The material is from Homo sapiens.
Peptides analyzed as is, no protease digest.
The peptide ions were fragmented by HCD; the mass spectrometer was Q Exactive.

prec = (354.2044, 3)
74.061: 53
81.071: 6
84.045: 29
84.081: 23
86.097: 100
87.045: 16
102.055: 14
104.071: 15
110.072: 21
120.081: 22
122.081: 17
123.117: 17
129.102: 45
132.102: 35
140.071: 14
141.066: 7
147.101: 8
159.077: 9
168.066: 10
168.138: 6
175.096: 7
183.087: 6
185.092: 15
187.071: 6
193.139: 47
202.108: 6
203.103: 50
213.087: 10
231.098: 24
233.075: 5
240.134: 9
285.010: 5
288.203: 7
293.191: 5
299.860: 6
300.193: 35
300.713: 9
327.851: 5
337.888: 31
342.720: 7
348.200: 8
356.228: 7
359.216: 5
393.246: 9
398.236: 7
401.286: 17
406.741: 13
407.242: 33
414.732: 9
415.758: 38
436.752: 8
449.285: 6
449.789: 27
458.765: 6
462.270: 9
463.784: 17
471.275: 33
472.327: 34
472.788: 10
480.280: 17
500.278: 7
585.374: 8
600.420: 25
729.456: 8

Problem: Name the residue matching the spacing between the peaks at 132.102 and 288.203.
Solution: The spacing of 156.101 matches arginine (R), whose residue mass is 156.101.

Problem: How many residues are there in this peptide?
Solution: The peptide has 9 residues.

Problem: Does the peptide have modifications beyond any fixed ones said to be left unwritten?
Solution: None to report.

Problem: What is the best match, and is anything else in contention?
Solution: TETEKALRL (99%)

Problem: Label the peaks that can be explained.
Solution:
74.061,a1
84.045,E-H2O immonium
84.081,K-NH3 immonium
86.097,L/I immonium
102.055,E immonium
132.102,y1
203.103,a2
213.087,b2-H2O
231.098,b2
288.203,y2
300.713,y5^2
348.200,prec-H2O^3
356.228,y6-H2O^2
401.286,y3
407.242,y7-NH3^2
415.758,y7^2
471.275,y8-H2O^2
472.327,y4
480.280,y8^2
600.420,y5
729.456,y6

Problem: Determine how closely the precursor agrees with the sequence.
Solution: The m/z should be 354.2048 in theory, so the error is -1.0 ppm.

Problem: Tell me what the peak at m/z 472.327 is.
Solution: m/z: 472.327 | Ion: y4 | Description: the last 4 residues (ALRL), charge 1+

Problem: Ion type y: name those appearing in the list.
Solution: y1, y2, y3, y4, y5, y6, y7 and y8.

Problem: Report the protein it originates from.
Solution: CDK5 regulatory subunit-associated protein 2 (CDK5RAP2, Q96SN8), residues 185 to 193.